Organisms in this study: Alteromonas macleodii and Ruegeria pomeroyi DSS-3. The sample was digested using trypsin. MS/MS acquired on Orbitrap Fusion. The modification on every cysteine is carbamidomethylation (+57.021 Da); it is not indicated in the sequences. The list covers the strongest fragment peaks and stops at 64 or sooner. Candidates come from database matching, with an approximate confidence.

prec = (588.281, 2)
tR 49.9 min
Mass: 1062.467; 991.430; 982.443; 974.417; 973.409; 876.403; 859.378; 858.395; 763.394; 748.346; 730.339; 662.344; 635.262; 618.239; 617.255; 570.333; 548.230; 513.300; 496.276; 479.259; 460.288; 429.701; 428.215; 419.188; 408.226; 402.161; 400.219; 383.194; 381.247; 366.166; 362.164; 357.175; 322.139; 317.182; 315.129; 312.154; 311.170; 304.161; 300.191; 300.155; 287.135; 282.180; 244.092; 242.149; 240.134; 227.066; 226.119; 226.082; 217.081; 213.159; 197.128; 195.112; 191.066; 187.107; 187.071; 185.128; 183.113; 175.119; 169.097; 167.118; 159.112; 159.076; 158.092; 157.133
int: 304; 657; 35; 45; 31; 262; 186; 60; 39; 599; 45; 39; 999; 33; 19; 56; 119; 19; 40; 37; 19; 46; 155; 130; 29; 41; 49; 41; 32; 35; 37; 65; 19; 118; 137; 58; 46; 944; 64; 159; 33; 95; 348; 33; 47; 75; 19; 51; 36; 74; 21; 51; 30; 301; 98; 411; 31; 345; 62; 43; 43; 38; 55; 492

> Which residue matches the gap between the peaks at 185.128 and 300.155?
Gap of 115.027 observed, consistent with residue mass 115.027 for aspartate (D).

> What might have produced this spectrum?
LADQLSEDER (99%)

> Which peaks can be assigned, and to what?
635.262 y5
304.161 y2
991.430 y8
748.346 y6
157.133 a2
185.128 b2
244.092 internal-DQ
175.119 y1
1062.467 y9
876.403 y7
859.378 y7-NH3
300.155 b3
428.215 b4
315.129 internal-ADQ
419.188 y3
548.230 y4
187.071 internal-AD
357.175 internal-DQL
858.395 y7-H2O
158.092 y1-NH3
400.219 a4
429.701 y7-H2O++
730.339 y6-H2O
167.118 b2-H2O
402.161 y3-NH3
159.076 internal-AD-CO
217.081 internal-SE
366.166 y6-NH3++
242.149 internal-QL
287.135 y2-NH3
618.239 y5-NH3
617.255 y5-H2O

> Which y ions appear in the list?
y1, y2, y3, y4, y5, y6, y7, y8 and y9.

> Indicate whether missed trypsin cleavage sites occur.
No site was missed.

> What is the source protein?
glutaryl-CoA dehydrogenase (ETF) (gcdH, Q5LS15, Ruegeria pomeroyi), residues 28 to 37.